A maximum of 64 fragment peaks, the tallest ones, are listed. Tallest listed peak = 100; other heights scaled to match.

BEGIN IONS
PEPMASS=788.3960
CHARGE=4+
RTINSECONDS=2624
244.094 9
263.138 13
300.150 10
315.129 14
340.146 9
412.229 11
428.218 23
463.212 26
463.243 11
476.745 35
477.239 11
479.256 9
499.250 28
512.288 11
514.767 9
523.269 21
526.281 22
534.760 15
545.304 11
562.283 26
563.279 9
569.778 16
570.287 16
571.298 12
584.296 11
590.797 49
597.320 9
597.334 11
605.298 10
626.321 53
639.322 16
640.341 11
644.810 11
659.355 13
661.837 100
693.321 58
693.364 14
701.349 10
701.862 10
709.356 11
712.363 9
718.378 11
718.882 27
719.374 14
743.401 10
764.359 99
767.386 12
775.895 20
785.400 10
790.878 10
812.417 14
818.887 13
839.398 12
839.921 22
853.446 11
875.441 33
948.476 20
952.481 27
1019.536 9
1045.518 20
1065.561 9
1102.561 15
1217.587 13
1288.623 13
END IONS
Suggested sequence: IAGRPEQAEVEAAIDQAIADGPALAMVNSDK
ID confidence: confident, 99%
Other contenders: n/a
Calculated monoisotopic mass: 3149.5663 Da
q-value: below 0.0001
Observed mass: 3149.555 Da
Order not fixed by the main ion series: I1-A8, A23-L24, N28-K31
Fragment assignments:
y4 463.212
y5 562.283
y6 693.321
y7 764.359
y9 948.476
y10 1045.518
y10++ 523.269
y11 1102.561
y12 1217.587
y13 1288.623
y13++ 644.810
y14++ 701.349
b8++ 412.229
b9 952.481
b9++ 476.745
b10++ 526.281
b11++ 590.797
b12++ 626.321
b13++ 661.837
b14++ 718.378
b15++ 775.895
b16++ 839.921
b17++ 875.441
y10-NH3++ 514.767
b15-NH3++ 767.386
int. DQ 244.094
int. DQA 315.129

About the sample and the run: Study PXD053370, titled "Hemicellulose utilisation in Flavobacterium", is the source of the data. Origin (species): Flavobacterium sp. F52. Experimental condition: strain: DSM2064 (UW101); material: whole cells; medium: minimal A medium with xyloglucan. The digesting enzyme was trypsin. Instrument: Orbitrap Fusion.